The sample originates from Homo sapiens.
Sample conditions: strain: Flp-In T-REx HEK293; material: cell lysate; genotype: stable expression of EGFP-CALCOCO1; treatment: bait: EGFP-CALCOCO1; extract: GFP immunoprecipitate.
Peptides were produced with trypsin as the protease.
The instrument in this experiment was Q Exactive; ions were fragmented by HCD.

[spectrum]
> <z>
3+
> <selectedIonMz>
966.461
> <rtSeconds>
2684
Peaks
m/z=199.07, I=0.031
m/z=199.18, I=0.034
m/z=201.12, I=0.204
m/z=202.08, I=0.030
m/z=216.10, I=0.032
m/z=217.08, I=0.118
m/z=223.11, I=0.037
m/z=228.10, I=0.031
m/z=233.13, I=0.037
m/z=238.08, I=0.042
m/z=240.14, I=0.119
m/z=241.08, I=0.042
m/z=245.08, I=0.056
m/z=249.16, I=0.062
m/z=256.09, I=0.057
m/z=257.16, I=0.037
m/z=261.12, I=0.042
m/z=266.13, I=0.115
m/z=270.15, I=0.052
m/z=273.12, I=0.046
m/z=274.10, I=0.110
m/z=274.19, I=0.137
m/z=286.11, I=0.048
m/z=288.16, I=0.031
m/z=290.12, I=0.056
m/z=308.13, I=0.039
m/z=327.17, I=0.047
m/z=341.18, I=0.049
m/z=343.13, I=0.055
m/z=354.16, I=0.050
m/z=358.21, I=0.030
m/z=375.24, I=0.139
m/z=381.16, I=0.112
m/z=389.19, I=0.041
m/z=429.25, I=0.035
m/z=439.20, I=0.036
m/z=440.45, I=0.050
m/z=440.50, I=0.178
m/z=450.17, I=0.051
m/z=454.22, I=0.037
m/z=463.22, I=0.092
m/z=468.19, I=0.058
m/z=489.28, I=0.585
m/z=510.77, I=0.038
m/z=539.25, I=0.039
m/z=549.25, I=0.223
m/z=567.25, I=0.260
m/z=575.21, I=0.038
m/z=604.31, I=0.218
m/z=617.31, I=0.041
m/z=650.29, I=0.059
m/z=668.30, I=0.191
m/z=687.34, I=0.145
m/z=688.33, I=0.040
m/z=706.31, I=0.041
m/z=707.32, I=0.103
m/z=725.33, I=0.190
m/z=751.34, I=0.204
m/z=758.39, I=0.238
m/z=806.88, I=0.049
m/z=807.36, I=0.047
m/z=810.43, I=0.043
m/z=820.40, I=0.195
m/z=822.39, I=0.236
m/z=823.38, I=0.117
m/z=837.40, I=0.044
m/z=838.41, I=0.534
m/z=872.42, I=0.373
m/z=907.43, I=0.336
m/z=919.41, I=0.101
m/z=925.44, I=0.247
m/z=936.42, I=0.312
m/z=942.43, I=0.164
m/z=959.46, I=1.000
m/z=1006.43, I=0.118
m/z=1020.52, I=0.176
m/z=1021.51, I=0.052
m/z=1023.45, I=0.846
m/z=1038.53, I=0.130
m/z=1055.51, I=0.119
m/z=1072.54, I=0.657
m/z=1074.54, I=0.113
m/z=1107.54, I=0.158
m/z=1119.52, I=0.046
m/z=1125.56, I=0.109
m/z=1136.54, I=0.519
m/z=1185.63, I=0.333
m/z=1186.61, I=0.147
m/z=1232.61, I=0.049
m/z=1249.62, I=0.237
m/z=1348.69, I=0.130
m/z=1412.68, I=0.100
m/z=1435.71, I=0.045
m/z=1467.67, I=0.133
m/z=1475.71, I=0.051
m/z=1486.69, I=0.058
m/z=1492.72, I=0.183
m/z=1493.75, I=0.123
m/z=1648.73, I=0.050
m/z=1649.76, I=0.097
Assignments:
- internal SE-H2O, 199.07
- internal VT, 201.12
- internal SN, 202.08
- internal NT, 216.10
- internal SE, 217.08
- internal ADS-H2O, 256.09
- y2-NH3, 257.16
- b3, 266.13
- internal SVT-H2O, 270.15
- internal SNA, 273.12
- internal ADS, 274.10
- y2, 274.19
- internal SVT, 288.16
- internal GSY-H2O, 290.12
- internal GSY, 308.13
- b8-H2O++, 354.16
- y3-NH3, 358.21
- y3, 375.24
- b4, 381.16
- b5-H2O, 450.17
- b10-H2O++, 454.22
- b10++, 463.22
- b5, 468.19
- y4, 489.28
- b11-H2O++, 510.77
- b6-H2O, 549.25
- b6, 567.25
- y5, 604.31
- b7-H2O, 650.29
- b7, 668.30
- y6-CH4SO, 687.34
- b8-H2O, 707.32
- b8, 725.33
- y6, 751.34
- y7-CH4SO, 758.39
- b9-H2O, 820.40
- y7, 822.39
- b9, 838.41
- b18-H2O++, 872.42
- b10-H2O, 907.43
- y8-NH3, 919.41
- b10, 925.44
- y8, 936.42
- y9-CH4SO, 959.46
- y9-NH3, 1006.43
- b11-H2O, 1020.52
- y9, 1023.45
- b11, 1038.53
- y10-CH4SO, 1072.54
- b12-H2O, 1107.54
- y10-NH3, 1119.52
- b12, 1125.56
- y10, 1136.54
- y11-CH4SO, 1185.63
- y11-NH3, 1232.61
- y11, 1249.62
- y12-CH4SO, 1348.69
- y12, 1412.68
- b16-H2O, 1467.67
- b17, 1648.73
Assignment: GHADSVTGLSLSSEGSYLLSNAM[+15.9949]DNTVR
Probability correct: 0.99
Modifications: oxidation on M23
Formula: C119H193N35O47S
Calculated monoisotopic mass: 2896.3509 Da
Backbone bonds with an ion: 21 of 27
From protein: U5 small nuclear ribonucleoprotein 40 kDa protein (SNRNP40, Q96DI7)
Position in protein: 233-260
Taxon: Homo sapiens
Order taken from the database: G1-A3, S13-S16, V27-R28